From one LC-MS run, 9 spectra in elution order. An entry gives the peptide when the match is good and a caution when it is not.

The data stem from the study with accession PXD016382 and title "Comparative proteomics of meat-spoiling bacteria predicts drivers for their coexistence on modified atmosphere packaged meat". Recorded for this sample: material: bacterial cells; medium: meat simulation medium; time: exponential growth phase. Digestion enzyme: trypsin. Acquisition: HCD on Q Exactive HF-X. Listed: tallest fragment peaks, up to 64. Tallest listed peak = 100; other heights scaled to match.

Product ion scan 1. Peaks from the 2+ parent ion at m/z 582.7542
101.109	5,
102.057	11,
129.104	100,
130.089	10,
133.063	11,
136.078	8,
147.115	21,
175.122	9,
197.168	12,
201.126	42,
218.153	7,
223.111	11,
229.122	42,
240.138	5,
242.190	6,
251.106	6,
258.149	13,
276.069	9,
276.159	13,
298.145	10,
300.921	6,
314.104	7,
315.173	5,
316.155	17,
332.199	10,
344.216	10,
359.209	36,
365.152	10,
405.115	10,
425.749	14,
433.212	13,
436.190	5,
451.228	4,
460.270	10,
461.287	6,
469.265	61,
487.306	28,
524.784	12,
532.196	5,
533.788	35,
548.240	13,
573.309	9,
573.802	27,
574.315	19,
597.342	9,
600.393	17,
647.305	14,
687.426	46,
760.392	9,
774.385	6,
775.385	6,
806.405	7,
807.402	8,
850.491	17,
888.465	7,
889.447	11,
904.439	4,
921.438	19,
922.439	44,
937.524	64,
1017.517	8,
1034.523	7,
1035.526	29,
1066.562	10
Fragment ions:
101.109 → K immonium
102.057 → E immonium
129.104 → y1-H2O
130.089 → y1-NH3
147.115 → y1
276.069 → b2
405.115 → b3
433.212 → y4
548.240 → y5
647.305 → y6
760.392 → y7
889.447 → y8
Match: DC[Carbamidomethyl]EIVDGNDK
Chance of being right: 0.90
Apparently also in the isolation window: VESYSIKPSR [z=2] - y1 175.122, b2 229.122, b3 316.155, y3 359.209, y4 487.306, y5 600.393, y6 687.426, y7 850.491, y8 937.524, y9 1066.562

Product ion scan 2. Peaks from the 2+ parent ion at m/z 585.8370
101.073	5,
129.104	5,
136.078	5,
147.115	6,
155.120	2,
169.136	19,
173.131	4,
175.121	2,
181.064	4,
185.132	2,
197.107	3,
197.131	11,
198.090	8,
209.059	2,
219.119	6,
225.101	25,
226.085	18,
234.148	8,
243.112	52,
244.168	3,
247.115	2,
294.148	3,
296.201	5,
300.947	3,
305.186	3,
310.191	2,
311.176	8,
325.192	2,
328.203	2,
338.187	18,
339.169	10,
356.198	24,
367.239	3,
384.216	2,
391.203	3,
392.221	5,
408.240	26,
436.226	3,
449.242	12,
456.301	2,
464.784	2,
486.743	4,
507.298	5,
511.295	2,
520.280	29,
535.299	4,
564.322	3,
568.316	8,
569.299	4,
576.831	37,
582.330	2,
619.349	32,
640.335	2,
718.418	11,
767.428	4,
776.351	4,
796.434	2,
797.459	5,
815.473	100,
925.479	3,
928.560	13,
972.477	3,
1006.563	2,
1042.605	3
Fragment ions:
101.073 → a1
129.104 → y1-H2O
147.115 → y1
169.136 → int(PV-CO)
197.131 → int(PV)
225.101 → b2-H2O
226.085 → b2-NH3
234.148 → y2
243.112 → b2
296.201 → int(PVV)
305.186 → y3
325.192 → int(NLP)
328.203 → a3
338.187 → b3-H2O
339.169 → b3-NH3
356.198 → b3
367.239 → int(PVVA)
392.221 → y4
408.240 → y9++
436.226 → b4-NH3
449.242 → y5
464.784 → y10++
511.295 → int(PVVAGS)
520.280 → y6
535.299 → b5-NH3
576.831 → p-H2O++
619.349 → y7
718.418 → y8
797.459 → y9-H2O
815.473 → y9
928.560 → y10
1042.605 → y11
Match: QNLPVVAGSASK
Chance of being right: 0.99

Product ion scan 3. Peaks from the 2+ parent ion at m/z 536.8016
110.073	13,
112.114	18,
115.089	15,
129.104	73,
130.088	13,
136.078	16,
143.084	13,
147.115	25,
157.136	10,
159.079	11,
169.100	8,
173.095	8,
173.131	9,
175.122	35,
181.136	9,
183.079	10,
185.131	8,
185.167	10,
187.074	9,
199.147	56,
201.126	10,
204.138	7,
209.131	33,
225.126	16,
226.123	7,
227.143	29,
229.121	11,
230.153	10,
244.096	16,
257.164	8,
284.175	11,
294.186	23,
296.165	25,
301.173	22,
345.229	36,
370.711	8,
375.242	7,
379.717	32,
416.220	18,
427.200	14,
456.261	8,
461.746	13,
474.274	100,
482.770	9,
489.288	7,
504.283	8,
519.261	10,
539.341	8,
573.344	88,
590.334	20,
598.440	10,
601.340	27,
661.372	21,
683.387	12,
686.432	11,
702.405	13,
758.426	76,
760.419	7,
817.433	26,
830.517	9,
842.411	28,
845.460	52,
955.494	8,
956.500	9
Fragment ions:
110.073 → H immonium
115.089 → a2
129.104 → y1-H2O
130.088 → y1-NH3
136.078 → Y immonium
143.084 → b2
147.115 → y1
284.175 → y2
539.341 → y5
702.405 → y6
817.433 → y7
Match: AAIDYALAHK
Chance of being right: 0.90

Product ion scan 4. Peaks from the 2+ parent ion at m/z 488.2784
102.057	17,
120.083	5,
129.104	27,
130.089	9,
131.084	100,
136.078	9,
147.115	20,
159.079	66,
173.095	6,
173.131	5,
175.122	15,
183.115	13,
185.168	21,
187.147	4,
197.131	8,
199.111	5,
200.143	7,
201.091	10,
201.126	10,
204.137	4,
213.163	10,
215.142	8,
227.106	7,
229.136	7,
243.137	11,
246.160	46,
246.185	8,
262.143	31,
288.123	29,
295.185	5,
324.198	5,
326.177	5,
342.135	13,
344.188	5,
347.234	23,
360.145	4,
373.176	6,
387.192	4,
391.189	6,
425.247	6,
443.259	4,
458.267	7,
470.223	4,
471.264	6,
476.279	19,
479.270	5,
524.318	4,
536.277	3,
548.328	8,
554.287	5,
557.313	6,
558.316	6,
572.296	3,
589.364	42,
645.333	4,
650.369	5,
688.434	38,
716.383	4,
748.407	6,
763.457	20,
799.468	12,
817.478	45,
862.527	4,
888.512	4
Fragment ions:
102.057 → E immonium
129.104 → y1-H2O
130.089 → y1-NH3
131.084 → a2
147.115 → y1
159.079 → b2
173.095 → int(AE-CO)
173.131 → int(TV-CO)
183.115 → int(TV-H2O)
185.168 → int(VL-CO)
201.091 → int(AE)
201.126 → int(TV)
213.163 → int(VL)
215.142 → int(LE-CO)
243.137 → int(LE)
246.185 → y2
288.123 → b3
295.185 → y5++
326.177 → int(LET-H2O)
344.188 → int(LET)
347.234 → y3
387.192 → b4
443.259 → int(VLET)
458.267 → y4-H2O
476.279 → y4
479.270 → p-H2O++
589.364 → y5
688.434 → y6
799.468 → y7-H2O
817.478 → y7
888.512 → y8
Match: SAEVLETVK
Chance of being right: 0.99

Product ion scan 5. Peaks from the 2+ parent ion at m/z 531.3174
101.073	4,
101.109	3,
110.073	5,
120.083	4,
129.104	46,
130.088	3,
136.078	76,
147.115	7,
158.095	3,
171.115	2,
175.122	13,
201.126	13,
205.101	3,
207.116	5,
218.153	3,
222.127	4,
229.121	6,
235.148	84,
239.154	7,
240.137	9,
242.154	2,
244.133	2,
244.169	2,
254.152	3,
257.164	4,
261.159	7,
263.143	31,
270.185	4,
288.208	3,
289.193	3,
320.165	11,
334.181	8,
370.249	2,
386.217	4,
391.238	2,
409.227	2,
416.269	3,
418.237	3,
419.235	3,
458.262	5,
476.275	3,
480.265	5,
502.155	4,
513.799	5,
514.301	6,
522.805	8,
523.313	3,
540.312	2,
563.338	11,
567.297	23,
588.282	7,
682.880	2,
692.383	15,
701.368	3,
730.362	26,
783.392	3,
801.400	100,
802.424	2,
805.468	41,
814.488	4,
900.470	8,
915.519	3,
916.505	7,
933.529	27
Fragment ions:
101.073 → Q immonium
101.109 → a1
120.083 → F immonium
158.095 → y1-NH3
175.122 → y1
239.154 → b2-H2O
240.137 → b2-NH3
257.164 → b2
288.208 → y2
370.249 → b3
416.269 → y3
458.262 → y7-H2O++
522.805 → p-NH3++
563.338 → y4
692.383 → y5
805.468 → y6
915.519 → y7-H2O
916.505 → y7-NH3
933.529 → y7
Match: KQLEFQLR
Chance of being right: 0.99
Apparently also in the isolation window: YVAYSASFR [z=2] - b2 263.143, b3 334.181, y3 409.227, y4 480.265, y5 567.297, y6 730.362, y7 801.400, y8 900.470

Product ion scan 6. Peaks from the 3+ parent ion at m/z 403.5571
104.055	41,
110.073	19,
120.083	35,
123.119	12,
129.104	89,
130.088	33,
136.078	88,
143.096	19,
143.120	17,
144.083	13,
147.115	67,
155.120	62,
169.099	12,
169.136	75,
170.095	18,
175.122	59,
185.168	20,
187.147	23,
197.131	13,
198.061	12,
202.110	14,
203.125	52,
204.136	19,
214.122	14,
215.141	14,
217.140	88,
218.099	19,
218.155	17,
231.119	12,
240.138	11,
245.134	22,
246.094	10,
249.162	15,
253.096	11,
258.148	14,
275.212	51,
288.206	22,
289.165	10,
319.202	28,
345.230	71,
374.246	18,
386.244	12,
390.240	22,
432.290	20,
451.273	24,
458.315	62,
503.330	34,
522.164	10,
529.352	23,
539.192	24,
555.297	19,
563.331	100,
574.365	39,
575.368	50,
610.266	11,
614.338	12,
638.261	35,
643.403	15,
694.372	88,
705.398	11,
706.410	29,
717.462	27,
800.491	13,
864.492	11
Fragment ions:
110.073 → H immonium
175.122 → y1
288.206 → y2
345.230 → y3
458.315 → y4
522.164 → b5-NH3
539.192 → b5
610.266 → a6
638.261 → b6
Match: DNGHDVIIGIR
Chance of being right: 0.99

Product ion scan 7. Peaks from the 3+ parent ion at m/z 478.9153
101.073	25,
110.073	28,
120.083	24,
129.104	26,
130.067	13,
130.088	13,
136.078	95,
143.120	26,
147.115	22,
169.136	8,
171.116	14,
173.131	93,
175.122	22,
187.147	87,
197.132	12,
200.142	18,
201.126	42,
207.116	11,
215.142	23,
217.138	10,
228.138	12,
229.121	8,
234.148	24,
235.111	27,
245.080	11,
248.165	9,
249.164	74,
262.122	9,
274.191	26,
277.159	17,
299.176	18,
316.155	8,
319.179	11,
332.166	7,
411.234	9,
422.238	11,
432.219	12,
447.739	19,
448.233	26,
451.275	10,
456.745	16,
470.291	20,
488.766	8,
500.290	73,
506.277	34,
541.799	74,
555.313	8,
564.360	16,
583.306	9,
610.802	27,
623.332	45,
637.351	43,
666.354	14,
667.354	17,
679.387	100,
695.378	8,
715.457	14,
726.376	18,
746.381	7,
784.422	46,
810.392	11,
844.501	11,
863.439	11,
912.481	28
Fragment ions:
110.073 → H immonium
129.104 → y1-H2O
130.088 → y1-NH3
136.078 → Y immonium
147.115 → y1
187.147 → a2
197.132 → b2-H2O
215.142 → b2
248.165 → y2
316.155 → int(SLD)
411.234 → y3
432.219 → y7++
451.275 → int(LHSL)
488.766 → y8++
610.802 → y10++
726.376 → y6
863.439 → y7
Match: TLDELHSLDYTK
Chance of being right: 0.99

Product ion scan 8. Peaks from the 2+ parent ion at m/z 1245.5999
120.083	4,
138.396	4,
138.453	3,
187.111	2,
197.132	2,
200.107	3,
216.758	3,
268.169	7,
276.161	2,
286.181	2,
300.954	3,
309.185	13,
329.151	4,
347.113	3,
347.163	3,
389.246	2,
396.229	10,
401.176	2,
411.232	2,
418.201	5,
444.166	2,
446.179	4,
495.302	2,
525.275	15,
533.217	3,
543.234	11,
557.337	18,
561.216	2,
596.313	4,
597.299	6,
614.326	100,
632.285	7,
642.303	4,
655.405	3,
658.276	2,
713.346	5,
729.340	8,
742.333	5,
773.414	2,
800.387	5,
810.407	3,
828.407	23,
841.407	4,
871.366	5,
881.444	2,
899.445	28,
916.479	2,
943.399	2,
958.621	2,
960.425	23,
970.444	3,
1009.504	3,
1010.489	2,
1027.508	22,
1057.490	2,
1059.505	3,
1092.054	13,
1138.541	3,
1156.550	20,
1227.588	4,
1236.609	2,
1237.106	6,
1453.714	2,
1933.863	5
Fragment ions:
120.083 → F immonium
276.161 → y2
389.246 → y3
557.337 → y5
713.346 → y12-H2O++
773.414 → y7
1236.609 → p-H2O++
1237.106 → p-NH3++
1453.714 → b12
1933.863 → b16
Match: RNVVSNFTENYETYSEPAIEK
Chance of being right: 0.60
Next best: anything else [0.40]

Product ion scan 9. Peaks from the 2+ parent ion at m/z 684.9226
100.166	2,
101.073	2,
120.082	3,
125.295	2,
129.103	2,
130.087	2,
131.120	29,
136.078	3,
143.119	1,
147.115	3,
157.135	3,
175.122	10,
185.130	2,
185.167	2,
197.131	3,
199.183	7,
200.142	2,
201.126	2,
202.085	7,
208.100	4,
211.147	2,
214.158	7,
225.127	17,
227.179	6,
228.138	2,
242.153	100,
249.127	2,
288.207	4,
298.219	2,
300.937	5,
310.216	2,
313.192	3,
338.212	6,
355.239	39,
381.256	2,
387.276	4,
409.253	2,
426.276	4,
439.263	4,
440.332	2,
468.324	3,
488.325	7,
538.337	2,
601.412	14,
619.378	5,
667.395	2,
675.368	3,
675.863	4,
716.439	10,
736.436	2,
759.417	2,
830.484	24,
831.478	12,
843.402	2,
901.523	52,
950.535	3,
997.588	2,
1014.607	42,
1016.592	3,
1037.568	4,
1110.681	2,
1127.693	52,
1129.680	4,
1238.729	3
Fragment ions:
101.073 → Q immonium
157.135 → int(LA-CO)
175.122 → y1
185.130 → int(LA)
199.183 → int(LL-CO)
201.126 → int(TV)
214.158 → a2
225.127 → b2-NH3
227.179 → int(LL)
242.153 → b2
288.207 → y2
298.219 → int(LLA)
338.212 → b3-NH3
355.239 → b3
387.276 → y3
426.276 → int(QLLA)
440.332 → a4
468.324 → b4
488.325 → y4
601.412 → y5
619.378 → y11-H2O++
716.439 → y6
830.484 → y7
901.523 → y8
997.588 → y9-NH3
1014.607 → y9
1127.693 → y10
1238.729 → y11-NH3
Match: LQLLANDLTVIR
Chance of being right: 0.99